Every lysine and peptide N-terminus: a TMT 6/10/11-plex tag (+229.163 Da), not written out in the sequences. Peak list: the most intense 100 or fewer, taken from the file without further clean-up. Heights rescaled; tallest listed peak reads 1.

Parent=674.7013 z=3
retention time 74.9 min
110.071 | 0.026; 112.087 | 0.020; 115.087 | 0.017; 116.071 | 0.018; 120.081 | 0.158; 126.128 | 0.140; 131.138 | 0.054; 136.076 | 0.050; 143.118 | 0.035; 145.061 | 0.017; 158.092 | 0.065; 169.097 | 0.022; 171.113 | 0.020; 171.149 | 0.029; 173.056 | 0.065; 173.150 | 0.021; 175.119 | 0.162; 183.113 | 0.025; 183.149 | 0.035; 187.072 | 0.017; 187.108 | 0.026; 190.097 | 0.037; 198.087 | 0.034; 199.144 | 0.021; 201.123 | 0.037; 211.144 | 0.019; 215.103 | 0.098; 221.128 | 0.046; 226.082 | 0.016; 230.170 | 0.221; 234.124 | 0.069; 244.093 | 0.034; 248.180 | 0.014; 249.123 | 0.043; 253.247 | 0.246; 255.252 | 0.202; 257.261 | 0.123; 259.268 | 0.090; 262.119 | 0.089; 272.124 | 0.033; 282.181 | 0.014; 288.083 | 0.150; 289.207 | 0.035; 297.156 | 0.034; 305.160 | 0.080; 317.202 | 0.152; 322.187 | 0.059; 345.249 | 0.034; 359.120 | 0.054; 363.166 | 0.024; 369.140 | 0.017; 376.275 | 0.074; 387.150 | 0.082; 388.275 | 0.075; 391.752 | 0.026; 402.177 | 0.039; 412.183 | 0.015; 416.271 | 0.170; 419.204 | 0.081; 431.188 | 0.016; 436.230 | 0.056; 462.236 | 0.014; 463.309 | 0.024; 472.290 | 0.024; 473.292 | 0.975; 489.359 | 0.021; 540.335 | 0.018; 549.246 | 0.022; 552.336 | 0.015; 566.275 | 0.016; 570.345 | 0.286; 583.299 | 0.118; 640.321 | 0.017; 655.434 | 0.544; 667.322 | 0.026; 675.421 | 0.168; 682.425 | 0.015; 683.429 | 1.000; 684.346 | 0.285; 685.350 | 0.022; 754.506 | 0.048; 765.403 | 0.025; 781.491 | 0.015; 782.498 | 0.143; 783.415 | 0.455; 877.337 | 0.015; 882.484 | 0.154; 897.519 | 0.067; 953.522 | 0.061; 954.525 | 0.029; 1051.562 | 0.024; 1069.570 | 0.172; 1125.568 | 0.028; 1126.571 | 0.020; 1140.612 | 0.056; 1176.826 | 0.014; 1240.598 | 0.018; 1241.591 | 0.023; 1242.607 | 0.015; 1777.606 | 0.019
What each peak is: immonium R-NH3 112.09 | immonium F 120.08 | reporter ion 126.13 | reporter ion 131.14 | internal AV-CO 143.12 | internal DG-CO 145.06 | y1-NH3 158.09 | internal AV 171.11 | internal VV-CO 171.15 | internal DG 173.06 | y1 175.12 | internal VT-H2O 183.11 | internal PI-CO 183.15 | internal DA 187.07 | internal VD-CO 187.11 | internal VV 199.14 | internal VT 201.12 | internal PI 211.14 | internal VD 215.10 | internal TF-CO 221.13 | tag ion 230.17 | internal FN-CO 234.12 | internal GDA 244.09 | internal TF 249.12 | internal FN 262.12 | internal VDG 272.12 | internal DGD 288.08 | a1 289.21 | y2-NH3 305.16 | b1 317.20 | y2 322.19 | internal DGDA 359.12 | internal TFN 363.17 | internal VDGD 387.15 | a2 388.28 | b2 416.27 | y3-NH3 419.20 | y3 436.23 | internal VTFN 462.24 | b3 473.29 | b4-H2O 552.34 | y4-NH3 566.28 | b4 570.35 | y4 583.30 | a5 655.43 | y5-NH3 667.32 | b5 683.43 | y5 684.35 | y5 iso1 685.35 | a6 754.51 | y6-H2O 765.40 | b6 782.50 | y6 783.42 | y7 882.48 | b7 897.52 | y8 953.52 | y8 iso1 954.53 | b9-H2O 1051.56 | b9 1069.57 | y10 1125.57 | y10 iso1 1126.57 | b10 1140.61 | y11 1240.60 | y11 iso1 1241.59
Putative peptide: SVGPIVDGDAVVTFNFR - 0.99
Mods: only the fixed ones
Mass error: +1.8 ppm
Explained intensity: 82%
Bond coverage: 15 of 16
Protein's organism: Pisum sativum
Order not shown by the fragments: G8-D9

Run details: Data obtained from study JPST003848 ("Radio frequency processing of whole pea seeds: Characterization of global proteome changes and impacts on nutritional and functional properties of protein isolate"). Biological source: Lathyrus oleraceus subsp. oleraceus. Experimental condition: material: seed protein isolate. Protein cleavage by trypsin. Spectra from Q Exactive.